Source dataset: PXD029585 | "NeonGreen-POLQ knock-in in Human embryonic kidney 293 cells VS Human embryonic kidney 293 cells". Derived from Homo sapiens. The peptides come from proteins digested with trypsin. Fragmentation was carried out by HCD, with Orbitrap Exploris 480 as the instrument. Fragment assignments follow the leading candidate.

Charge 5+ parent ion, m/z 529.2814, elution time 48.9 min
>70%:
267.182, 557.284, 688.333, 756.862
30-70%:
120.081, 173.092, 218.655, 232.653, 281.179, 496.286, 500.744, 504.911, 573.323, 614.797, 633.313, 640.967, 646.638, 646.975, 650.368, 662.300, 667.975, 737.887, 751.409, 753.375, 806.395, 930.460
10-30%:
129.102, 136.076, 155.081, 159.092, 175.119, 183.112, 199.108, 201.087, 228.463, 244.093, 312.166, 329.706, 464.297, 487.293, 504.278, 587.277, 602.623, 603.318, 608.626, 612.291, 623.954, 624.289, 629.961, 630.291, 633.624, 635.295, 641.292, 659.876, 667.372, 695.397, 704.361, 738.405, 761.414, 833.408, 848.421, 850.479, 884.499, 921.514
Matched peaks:
m/z 120.081: immonium F
m/z 129.102: y1-H2O
m/z 504.278: b9-NH3++
m/z 633.313: b6-H2O
m/z 753.375: y14++
Proposed peptide: ASQHQVLFLLSDVAHAKNPTHSNK
Probability correct: 60%
Precursor neutral mass: 2641.371 Da
Apparently also in the isolation window: LPRPPPPEMPESLK, charge 3, m/z 529.96; its peaks: b4 464.297, y5 573.323, y6 704.361, y7 833.408, b8 884.499, y8 930.460